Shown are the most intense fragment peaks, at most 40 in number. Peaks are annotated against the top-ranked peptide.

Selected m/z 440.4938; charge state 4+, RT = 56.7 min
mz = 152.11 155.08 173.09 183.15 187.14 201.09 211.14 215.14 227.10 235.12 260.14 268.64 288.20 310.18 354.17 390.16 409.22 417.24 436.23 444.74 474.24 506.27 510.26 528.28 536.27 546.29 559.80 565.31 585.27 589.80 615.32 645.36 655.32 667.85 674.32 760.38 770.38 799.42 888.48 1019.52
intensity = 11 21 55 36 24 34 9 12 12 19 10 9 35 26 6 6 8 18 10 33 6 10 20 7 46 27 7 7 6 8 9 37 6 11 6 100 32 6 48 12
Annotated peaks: 536.27: y4, 770.38: y6, 310.18: y2, 187.14: a2, 215.14: b2, 667.85: y12^2, 268.64: y4^2, 409.22: int(ASLH), 589.80: y10^2, 655.32: y5-H2O, 390.16: int(PEY)
Best hit: LTPLGVASLHPHPEYK (fairly confident)
PTMs: none
Elemental formula: C82H127N21O22
Precursor mass error: -0.2 ppm
Bonds covered: 6 of 15
Observed mass: 1757.946 Da
Residues the ladder does not order: L1-T2, P3-L4, G5-V6, A7-H10, P11-H12, P13-E14, Y15-K16
Likely interfering peptide: AEVMKDVEELR/3 at m/z 440.23, with 201.09: b2, 288.20: y2, 417.24: y3, 546.29: y4, 645.36: y5, 760.38: y6, 888.48: y7, 1019.52: y8

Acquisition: The biological material was derived from Salmo salar. The sample: material: blood plasma. The enzyme used for digestion was trypsin. MS instrument: Q Exactive.